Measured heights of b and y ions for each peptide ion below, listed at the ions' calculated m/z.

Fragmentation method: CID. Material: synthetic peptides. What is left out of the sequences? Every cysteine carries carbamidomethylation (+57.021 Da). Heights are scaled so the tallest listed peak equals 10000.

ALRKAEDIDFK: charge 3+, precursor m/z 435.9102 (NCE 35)
147.113	130 y1
171.118	7 b3++
185.128	46 b2
205.108	1 y3++
235.166	20 b4++
261.650	47 y4++
270.684	41 b5++
294.181	3496 y2
319.163	5 y5++
335.206	67 b6++
341.230	63 b3
383.685	92 y6++
392.719	439 b7++
409.208	70 y3
419.203	23 y7++
449.261	110 b8++
469.325	79 b4
506.775	10000 b9++
522.292	111 y4
540.362	54 b5
561.301	34 y9++
580.309	214 b10++
637.319	111 y5
669.404	47 b6
766.362	84 y6
784.431	83 b7
837.399	10 y7
897.515	6 b8
965.494	1 y8
1012.542	4 b9

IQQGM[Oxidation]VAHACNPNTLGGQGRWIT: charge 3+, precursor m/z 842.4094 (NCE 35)
242.150	516 b2
288.169	93 y4++
370.208	532 b3
409.219	236 y7++
419.229	627 y3
427.230	303 b4
441.219	383 b8++
476.737	436 b9++
494.272	497 y9++
544.796	18 y10++
556.752	689 b10++
574.265	226 b5
575.330	417 y4
613.774	3156 b11++
632.352	2398 y5
650.344	4174 y12++
662.300	365 b12++
673.334	547 b6
707.365	1079 y13++
719.322	2246 b13++
744.371	685 b7
760.410	3469 y6
769.846	3897 b14++
787.381	1513 y14++
817.432	9629 y7
826.388	7635 b15++
854.898	1040 b16++
874.453	10000 y8
881.430	512 b8
883.409	969 b17++
891.429	1177 y16++
926.947	1034 y17++
947.438	2890 b18++
952.467	569 b9
976.481	1259 y18++
987.537	2443 y9
1049.999	463 y19++
1088.585	1277 y10
1112.498	975 b10
1202.628	290 y11
1226.541	3321 b11
1299.680	1139 y12
1323.593	146 b12
1413.723	276 y13
1437.636	289 b13
1651.768	22 b15

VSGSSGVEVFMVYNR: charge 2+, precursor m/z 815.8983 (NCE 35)
244.129	94 b3
289.162	508 y2
331.161	248 b4
418.193	78 b5
452.225	5527 y3
475.215	618 b6
529.260	513 y8++
551.294	6372 y4
574.283	1746 b7
607.305	679 y10++
682.334	4951 y5
694.337	435 y12++
703.326	1422 b8
722.848	1973 y13++
766.364	1581 y14++
802.394	2125 b9
829.403	8584 y6
928.471	3833 y7
949.463	1338 b10
1057.514	10000 y8
1080.503	2507 b11
1156.582	1290 y9
1179.571	3279 b12
1213.603	2610 y10
1300.635	1591 y11
1342.635	923 b13
1387.667	242 y12
1444.689	298 y13
1456.678	674 b14
1531.721	40 y14

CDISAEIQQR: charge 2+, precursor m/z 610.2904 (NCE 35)
175.119	491 y1
276.065	3625 b2
303.178	1266 y2
337.185	377 y5++
389.149	5620 b3
416.220	1111 y7++
431.236	4958 y3
476.181	1998 b4
530.275	616 y9++
544.320	4998 y4
547.218	2330 b5
673.363	3945 y5
676.261	2186 b6
744.400	4944 y6
789.345	2815 b7
831.432	10000 y7
917.403	920 b8
944.516	4207 y8
1045.462	1802 b9
1059.543	132 y9

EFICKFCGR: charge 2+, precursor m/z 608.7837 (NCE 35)
175.119	118 y1
232.140	670 y2
270.123	46 y4++
277.118	1997 b2
334.171	393 y5++
390.202	766 b3
392.171	3313 y3
414.186	4949 y6++
470.728	7188 y7++
493.217	152 b7++
539.240	10000 y4
544.262	4780 y8++
550.233	1002 b4
667.334	6372 y5
678.328	321 b5
825.396	735 b6
827.365	9766 y6
940.449	2659 y7
985.427	368 b7
1042.448	244 b8
1087.518	112 y8

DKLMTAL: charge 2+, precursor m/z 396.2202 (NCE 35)
132.102	2710 y1
203.139	1545 y2
244.129	2120 b2
295.154	44 b5++
304.187	6772 y3
330.673	1059 b6++
357.213	818 b3
435.227	1176 y4
488.254	7529 b4
548.311	4783 y5
589.301	2078 b5
660.339	10000 b6
676.406	14 y6

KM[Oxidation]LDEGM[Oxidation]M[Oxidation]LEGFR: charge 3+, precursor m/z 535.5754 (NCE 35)
175.119	533 y1
190.108	3 y3++
195.114	45 b3++
254.629	55 y4++
276.138	226 b2
311.171	395 y5++
317.149	105 b5++
322.187	431 y2
345.660	123 b6++
379.209	5195 y3
384.689	2942 y6++
389.222	812 b3
419.178	1881 b7++
458.207	1298 y7++
486.717	1229 y8++
492.695	4048 b8++
504.249	1076 b4
508.251	10000 y4
549.237	4192 b9++
551.239	483 y9++
608.752	865 y10++
613.759	5054 b10++
621.336	3706 y5
633.291	1044 b5
642.269	730 b11++
665.294	585 y11++
690.313	981 b6
715.804	1209 b12++
738.812	485 y12++
768.371	2620 y6
837.348	1907 b7
915.406	48 y7
972.428	73 y8
984.383	674 b8
1097.468	70 b9
1101.470	10 y9
1216.497	4 y10
1283.532	8 b11
1329.581	14 y11

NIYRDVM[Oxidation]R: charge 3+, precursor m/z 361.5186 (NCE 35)
175.119	704 y1
211.115	745 y3++
228.134	10000 b2
268.628	1614 y4++
274.153	236 b4++
322.154	2345 y2
331.666	439 b5++
381.201	413 b6++
391.198	299 b3
421.223	289 y3
454.718	59 b7++
484.753	2651 y7++
536.250	293 y4
547.299	35 b4
662.326	71 b5
908.429	1 b7

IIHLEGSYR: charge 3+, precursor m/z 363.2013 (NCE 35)
169.595	31 y2++
175.119	136 y1
182.621	21 b3++
213.111	144 y3++
227.175	144 b2
239.163	85 b4++
241.622	203 y4++
303.684	1229 b5++
306.143	19 y5++
332.195	164 b6++
338.182	578 y2
364.234	47 b3
375.711	63 b7++
425.214	317 y3
431.214	1770 y7++
457.243	6 b8++
477.318	152 b4
482.236	1854 y4
487.756	10000 y8++
606.361	178 b5
611.278	280 y5
663.382	55 b6
724.362	488 y6
750.414	17 b7
861.421	2 y7